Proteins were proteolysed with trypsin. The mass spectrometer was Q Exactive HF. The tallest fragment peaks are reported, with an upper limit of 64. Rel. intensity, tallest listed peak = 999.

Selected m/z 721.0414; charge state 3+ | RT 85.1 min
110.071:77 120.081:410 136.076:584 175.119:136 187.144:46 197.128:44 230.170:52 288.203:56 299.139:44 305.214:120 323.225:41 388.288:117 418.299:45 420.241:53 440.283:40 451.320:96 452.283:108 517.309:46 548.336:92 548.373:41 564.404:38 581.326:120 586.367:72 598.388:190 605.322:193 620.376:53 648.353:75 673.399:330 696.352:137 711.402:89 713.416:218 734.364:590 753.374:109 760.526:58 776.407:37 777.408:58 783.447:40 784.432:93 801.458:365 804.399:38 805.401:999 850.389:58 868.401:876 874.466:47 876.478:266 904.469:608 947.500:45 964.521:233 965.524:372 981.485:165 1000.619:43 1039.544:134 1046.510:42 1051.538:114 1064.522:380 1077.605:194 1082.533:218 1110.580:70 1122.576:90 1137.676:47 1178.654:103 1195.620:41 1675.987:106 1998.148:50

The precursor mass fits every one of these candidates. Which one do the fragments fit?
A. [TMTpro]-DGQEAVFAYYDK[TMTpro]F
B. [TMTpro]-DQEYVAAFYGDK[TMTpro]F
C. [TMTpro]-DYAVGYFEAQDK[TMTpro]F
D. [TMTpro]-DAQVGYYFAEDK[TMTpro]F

A
Matching the b and y ions to the spectrum gives 12 for A, 3 for B, 3 for C and 3 for D.

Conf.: very strong
Fragment matches:
y2	598.388
y3	713.416
y4	876.478
y5	1039.544
y6	1110.580
b1	420.241
b3	605.322
b4	734.364
b5	805.401
b6	904.469
b7	1051.538
b8	1122.576
a5	777.408
internal-DK[TMTpro]	548.336
internal-YDK[TMTpro]	711.402
internal-YYDK[TMTpro]	874.466
imm. F	120.081
imm. Y	136.076
tag ion	305.214